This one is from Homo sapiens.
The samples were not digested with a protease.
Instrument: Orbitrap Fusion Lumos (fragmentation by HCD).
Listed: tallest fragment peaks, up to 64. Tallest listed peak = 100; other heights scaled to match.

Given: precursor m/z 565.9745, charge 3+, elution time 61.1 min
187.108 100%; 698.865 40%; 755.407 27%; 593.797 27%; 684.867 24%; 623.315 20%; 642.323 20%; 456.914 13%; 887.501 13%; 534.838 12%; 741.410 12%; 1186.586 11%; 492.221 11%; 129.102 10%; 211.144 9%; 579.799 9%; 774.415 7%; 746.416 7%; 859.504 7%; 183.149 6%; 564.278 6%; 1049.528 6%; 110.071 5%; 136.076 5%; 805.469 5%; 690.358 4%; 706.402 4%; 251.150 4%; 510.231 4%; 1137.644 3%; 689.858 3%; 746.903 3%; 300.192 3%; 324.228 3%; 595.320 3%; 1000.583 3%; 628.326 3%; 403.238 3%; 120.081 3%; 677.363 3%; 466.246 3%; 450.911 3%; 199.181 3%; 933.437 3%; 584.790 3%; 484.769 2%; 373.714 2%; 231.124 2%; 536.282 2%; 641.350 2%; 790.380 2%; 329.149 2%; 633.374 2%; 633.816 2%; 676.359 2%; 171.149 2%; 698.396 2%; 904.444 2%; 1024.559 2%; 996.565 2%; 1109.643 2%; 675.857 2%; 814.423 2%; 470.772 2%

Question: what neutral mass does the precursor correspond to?
The m/z less the proton mass (1.00728), all multiplied by 3, is 1694.902 Da.

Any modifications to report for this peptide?
No, nothing to report.

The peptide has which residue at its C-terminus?
Alanine, i.e. A.

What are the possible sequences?
DEKHLPTLDHPIIPA, probability 99%

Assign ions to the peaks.
110.07: immonium H
183.15: int(LP-CO)
187.11: y2
211.14: int(LP)
251.15: int(HL)
300.19: y3
324.23: int(PII)
492.22: b4-H2O
510.23: b4
564.28: int(PTLDH)
584.79: b10-H2O(2+)
593.80: b10(2+)
595.32: a5
623.32: b5
642.32: b11(2+)
689.86: b12-H2O(2+)
690.36: b12-NH3(2+)
698.87: b12(2+)
755.41: b13(2+)
1049.53: b9
1186.59: b10